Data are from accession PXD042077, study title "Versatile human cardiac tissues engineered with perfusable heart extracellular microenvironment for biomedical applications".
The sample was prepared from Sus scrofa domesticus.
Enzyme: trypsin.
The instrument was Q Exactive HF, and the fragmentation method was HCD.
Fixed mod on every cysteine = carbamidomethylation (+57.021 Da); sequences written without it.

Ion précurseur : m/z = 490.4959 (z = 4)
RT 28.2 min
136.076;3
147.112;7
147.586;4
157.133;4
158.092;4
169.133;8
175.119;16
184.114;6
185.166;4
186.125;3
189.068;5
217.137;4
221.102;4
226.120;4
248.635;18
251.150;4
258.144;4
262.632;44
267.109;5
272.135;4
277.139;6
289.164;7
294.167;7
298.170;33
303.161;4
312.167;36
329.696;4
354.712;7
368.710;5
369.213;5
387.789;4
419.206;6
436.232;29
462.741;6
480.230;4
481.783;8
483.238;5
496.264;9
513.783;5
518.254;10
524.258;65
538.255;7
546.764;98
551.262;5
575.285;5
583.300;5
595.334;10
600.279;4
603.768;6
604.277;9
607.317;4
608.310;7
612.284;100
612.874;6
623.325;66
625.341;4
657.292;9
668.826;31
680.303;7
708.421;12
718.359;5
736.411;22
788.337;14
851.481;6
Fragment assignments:
  612.284 y10++
  546.764 y9++
  623.325 b5+
  524.258 b4+
  262.632 b4++
  312.167 b5++
  668.826 y11++
  436.232 y3+
  736.411 b6+
  175.119 y1+
  518.254 y8++
  595.334 a5+
  496.264 a4+
  680.303 y5+
  289.164 y2+
  538.255 y9-NH3++
  294.167 b2+
  419.206 y3-NH3+
  603.768 y10-NH3++
  462.741 b8++
  277.139 b2-NH3+
  718.359 y12++
  368.710 b6++
  189.068 int. MG
  551.262 y4+
  147.586 b2++
  158.092 y1-NH3+
  272.135 y2-NH3+
  303.161 b5-H2O++
Best candidate: HRTEVLMGAQREDFNR [secure]
Mods: none
Molecular formula: C81H131N29O26S
Bonds covered: 11 of 15
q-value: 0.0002
Observed mass: 1957.954 Da